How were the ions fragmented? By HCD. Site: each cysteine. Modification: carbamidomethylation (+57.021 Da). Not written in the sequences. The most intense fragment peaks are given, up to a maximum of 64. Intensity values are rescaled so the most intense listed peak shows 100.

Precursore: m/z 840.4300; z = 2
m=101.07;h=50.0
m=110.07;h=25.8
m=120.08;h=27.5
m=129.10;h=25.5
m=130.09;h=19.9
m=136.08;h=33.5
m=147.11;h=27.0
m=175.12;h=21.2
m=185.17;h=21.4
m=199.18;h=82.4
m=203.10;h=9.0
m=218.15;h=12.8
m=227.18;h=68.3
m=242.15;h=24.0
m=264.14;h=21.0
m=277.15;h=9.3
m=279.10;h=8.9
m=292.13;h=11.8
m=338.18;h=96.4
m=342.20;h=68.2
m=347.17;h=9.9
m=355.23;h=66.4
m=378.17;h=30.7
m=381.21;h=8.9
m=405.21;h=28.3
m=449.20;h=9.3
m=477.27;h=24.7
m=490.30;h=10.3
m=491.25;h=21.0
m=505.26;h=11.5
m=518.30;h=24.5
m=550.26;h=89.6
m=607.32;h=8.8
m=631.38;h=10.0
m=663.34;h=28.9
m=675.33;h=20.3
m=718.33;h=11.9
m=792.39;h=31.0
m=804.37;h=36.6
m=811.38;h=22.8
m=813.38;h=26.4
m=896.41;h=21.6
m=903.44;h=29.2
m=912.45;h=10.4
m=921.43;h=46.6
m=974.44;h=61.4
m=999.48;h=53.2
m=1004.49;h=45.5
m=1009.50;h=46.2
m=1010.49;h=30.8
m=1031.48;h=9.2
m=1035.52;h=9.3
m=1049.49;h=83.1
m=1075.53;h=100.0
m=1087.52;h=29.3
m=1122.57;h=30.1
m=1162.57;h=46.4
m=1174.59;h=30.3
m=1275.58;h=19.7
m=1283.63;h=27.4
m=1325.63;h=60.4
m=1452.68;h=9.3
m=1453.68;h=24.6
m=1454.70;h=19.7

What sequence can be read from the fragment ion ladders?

The precursor sits at m/z 840.4300 with charge 2+, so the neutral mass is 1678.845 Da.

y ladder (C-terminus first), start = water + proton (19.018):
y1 175.12: +156.10 = R
y2 338.18: +163.06 = Y
y4 550.26: +212.08 = a gap that could be D + P
y5 663.34: +113.08 = L/I
y6 792.39: +129.05 = E
y7 921.43: +129.04 = E
y8 1049.49: +128.06 = Q
y9 1162.57: +113.08 = L/I
y10 1325.63: +163.06 = Y
Between the last y ion and the whole peptide (MH+): 354.22 = an unread stretch

b ions in order from the N-terminus, measured from a proton (1.007):
b2 227.18: +226.17 = possibly L/I + L/I
b3 355.23: +128.05 = Q
b4 518.30: +163.07 = Y
b5 631.38: +113.08 = L/I

That gives [226.17 Da]QYLQEEL[212.08 Da]YR; these steps do not settle the rest. L is written for L/I.

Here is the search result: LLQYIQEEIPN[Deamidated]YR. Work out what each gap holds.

LL weighs 226.168, for the gap of 226.17.
PN[Deamidated] weighs 212.080, for the gap of 212.08.
Calculated mass 1678.857 Da; observed 1678.845 Da.

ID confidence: 0.90
Peak annotations:
175.12: y1
338.18: y2
550.26: y4
663.34: y5
792.39: y6
921.43: y7
1049.49: y8
1162.57: y9
1325.63: y10
227.18: b2
355.23: b3
518.30: b4
631.38: b5
1031.48: y8-H2O
199.18: a2
490.30: a4
242.15: internal-LQ
264.14: internal-QY-CO
277.15: internal-YI
279.10: internal-N[Deamidated]Y
292.13: internal-QY
405.21: internal-LQY
101.07: imm Q
136.08: imm Y
Probably mixed in: LLDYVATVEDEAAAAK, charge 2, m/z 839.93; its peaks: y1 147.11, y2 218.15, b3 342.20, y7 675.33, y8 804.37, y9 903.44, y10 1004.49, y11 1075.53, y12 1174.59, y14 1452.68